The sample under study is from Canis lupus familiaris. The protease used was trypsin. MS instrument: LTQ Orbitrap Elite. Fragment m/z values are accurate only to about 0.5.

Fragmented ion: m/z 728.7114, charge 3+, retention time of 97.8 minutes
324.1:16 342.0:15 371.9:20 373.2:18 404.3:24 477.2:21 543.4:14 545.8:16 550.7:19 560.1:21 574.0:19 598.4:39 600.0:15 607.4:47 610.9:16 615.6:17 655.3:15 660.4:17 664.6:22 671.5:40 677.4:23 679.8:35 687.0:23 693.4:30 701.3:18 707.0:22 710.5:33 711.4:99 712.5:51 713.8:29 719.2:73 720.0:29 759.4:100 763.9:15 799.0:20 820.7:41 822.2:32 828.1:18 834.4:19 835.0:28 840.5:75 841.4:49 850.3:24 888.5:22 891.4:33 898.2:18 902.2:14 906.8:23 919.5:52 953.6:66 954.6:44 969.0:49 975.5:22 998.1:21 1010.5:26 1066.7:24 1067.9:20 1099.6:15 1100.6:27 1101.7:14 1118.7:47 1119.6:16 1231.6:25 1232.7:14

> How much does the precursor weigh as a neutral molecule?
Computed: 2183.112 Da. Method: (m/z − 1.00728) × 3.

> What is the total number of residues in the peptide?
Peptide length = 20 residues.

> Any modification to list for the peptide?
The answer is no.

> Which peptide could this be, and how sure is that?
RTDETGVEETILEGHLGVTK - 99%

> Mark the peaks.
- b3+, 373.2
- y4+, 404.3
- b10++, 560.1
- b6+, 660.4
- y7-H2O+, 693.4
- y7+, 711.4
- y7+ 13C, 712.5
- b7+, 759.4
- b15++, 834.4
- y8+, 840.5
- y8+ 13C, 841.4
- b8+, 888.5
- b16++, 891.4
- y17++, 906.8
- b17++, 919.5
- y9+, 953.6
- y9+ 13C, 954.6
- b18++, 969.0
- y10+, 1066.7
- y10+ 13C, 1067.9
- b10+, 1118.7
- b10+ 13C, 1119.6
- b11+, 1231.6
- b11+ 13C, 1232.7

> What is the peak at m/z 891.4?
You are looking at b16++ at m/z 891.4, which corresponds to the first 16 residues (RTDETGVEETILEGHL), charge 2+.

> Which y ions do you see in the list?
y4, y7, y8, y9, y10 and y17.